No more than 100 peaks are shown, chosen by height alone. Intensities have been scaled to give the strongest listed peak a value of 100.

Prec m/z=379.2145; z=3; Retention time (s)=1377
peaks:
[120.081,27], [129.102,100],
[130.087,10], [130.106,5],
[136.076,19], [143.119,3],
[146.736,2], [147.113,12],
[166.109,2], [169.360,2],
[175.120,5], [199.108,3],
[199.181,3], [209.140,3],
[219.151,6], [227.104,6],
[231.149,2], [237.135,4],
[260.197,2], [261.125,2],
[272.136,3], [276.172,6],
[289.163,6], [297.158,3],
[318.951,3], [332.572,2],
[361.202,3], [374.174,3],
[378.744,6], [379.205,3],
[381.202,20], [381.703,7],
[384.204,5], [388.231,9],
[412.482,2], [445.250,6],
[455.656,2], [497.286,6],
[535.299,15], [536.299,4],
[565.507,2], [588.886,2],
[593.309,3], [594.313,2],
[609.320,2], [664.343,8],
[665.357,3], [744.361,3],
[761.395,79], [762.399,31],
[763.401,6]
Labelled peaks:
y1 +R 175.120
y2 +N 289.163
y3 +V 388.231
y4 +F 535.299
y5 +E 664.343
y6 +P 761.395
y6++ 381.202
y7++ +K 445.250
y2-NH3 272.136
y6-NH3 744.361
a2 219.151
internal PE-CO 199.108
internal PE 227.104
internal FK 276.172
internal PEF 374.174
imm F 120.081
y6++ iso1 381.703
y4 iso1 536.299
y6 iso1 762.399
y6 iso2 763.401
Matches: {"VFKPEFVNR": "almost certain"}
PTMs: none
Theoretical neutral mass: 1134.6186 Da
Matched intensity: 53%
Cleavages seen: 7 of 8
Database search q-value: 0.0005
Order not shown by the fragments: V1-F2

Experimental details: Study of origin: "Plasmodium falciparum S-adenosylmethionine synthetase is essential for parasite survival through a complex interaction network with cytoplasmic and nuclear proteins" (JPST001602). Sample details: organism: Plasmodium falciparum; strain: NF54; extract: streptavidin pull-down of biotinylated proteins; method: nanoLC-MS/MS Orbitrap Exploris 480 DDA positive mode. The protease used was trypsin. Spectra were acquired by HCD fragmentation.